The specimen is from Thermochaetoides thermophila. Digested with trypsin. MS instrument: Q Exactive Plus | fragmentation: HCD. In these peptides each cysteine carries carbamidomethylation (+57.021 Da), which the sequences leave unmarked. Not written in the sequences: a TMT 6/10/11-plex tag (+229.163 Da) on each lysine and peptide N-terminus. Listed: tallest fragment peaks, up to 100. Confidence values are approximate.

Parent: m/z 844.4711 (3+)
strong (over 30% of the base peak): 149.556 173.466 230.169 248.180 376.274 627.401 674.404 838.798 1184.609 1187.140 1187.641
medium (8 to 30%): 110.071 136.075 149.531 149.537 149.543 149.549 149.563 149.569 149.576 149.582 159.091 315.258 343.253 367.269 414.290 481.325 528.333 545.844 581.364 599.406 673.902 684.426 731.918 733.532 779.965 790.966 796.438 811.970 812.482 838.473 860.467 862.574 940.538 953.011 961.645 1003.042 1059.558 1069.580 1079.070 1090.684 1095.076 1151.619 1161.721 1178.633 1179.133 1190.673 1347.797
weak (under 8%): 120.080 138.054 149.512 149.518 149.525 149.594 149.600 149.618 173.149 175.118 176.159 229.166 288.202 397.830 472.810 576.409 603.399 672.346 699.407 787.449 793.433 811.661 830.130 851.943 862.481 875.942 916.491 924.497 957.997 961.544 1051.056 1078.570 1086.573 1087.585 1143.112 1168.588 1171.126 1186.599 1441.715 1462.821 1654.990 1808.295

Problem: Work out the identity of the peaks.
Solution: y1 +K 376.274, y2 +K 733.532, y2 2+ 367.269, y3 +E 862.574, y4 +V 961.645, y4 2+ 481.325, y5 +E 1090.684, y5 2+ 545.844, y6 +A 1161.721, y6 2+ 581.364, y7 +W 1347.797, y7 2+ 674.404, y8 +D 1462.821, y8 2+ 731.918, y9 2+ +E 796.438, y10 2+ +Q 860.467, y11 2+ +Q 924.497, y12 2+ +G 953.011, y14 2+ +NV 1059.558, y15 2+ +A 1095.076, b1 +L 343.253, b2 +A 414.290, b3 +N 528.333, b4 +V 627.401, b5 +G 684.426, b6 +Q 812.482, b7 +Q 940.538, b8 +E 1069.580, b9 +D 1184.609, b11 +WA 1441.715, b15 2+ 1078.570, y4-NH3 2+ 472.810, y14-NH3 2+ 1051.056, y15-NH3 2+ 1086.573, a1 315.258, a4 599.406, prec-H2O 3+ 838.473, prec-NH3 3+ 838.798, immonium W 159.091, cleaved tag 230.169, b15 2+ isotope 1079.070

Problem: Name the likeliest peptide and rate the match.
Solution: LANVGQQEDWAEVEKK [0.99]